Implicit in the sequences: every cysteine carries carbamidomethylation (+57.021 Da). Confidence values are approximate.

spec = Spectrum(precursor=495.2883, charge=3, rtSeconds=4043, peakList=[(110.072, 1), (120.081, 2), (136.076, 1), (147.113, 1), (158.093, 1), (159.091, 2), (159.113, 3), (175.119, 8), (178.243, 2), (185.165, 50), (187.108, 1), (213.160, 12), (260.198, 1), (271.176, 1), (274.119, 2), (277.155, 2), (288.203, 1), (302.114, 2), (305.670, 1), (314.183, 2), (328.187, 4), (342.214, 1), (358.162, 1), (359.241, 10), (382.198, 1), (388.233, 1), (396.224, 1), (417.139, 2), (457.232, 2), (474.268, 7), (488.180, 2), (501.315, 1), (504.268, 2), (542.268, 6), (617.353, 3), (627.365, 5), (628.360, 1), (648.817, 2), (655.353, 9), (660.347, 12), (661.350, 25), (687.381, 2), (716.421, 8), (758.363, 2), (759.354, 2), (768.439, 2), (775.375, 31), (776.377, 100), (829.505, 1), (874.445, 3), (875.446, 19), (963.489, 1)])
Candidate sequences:
1. VRDGNIIVLDELK (confidence 90%)
Modifications: none | Theoretical neutral mass: 1482.8406 Da | Error: +1.7 ppm | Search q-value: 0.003 | Source protein: Large ribosomal subunit protein uL4 (rplD, Q2RFP8) | Location: 118-130 | Organism: Moorella thermoacetica
Assignments:
ion	m/z
b2-NH3(2+)	120.081
y1	147.113
y2	260.198
y4	504.268
b5	542.268
y5	617.353
b6	655.353
y6	716.421
b7	768.439
y7	829.505
Looks chimeric with: LVDWDAIR, charge 2, m/z 494.27; its peaks: y1 175.119, b2 213.160, y2 288.203, b3 328.187, y3 359.241, y4 474.268, y5 660.347, y6 775.375, y7 874.445

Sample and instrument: Sample from Moorella thermoacetica ATCC 39073. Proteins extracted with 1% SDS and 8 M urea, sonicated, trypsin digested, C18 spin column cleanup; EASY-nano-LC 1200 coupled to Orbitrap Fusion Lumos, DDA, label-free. The sample: strain: ATCC 39073. Digested with trypsin. Instrument: Orbitrap Fusion Lumos; fragmentation: HCD.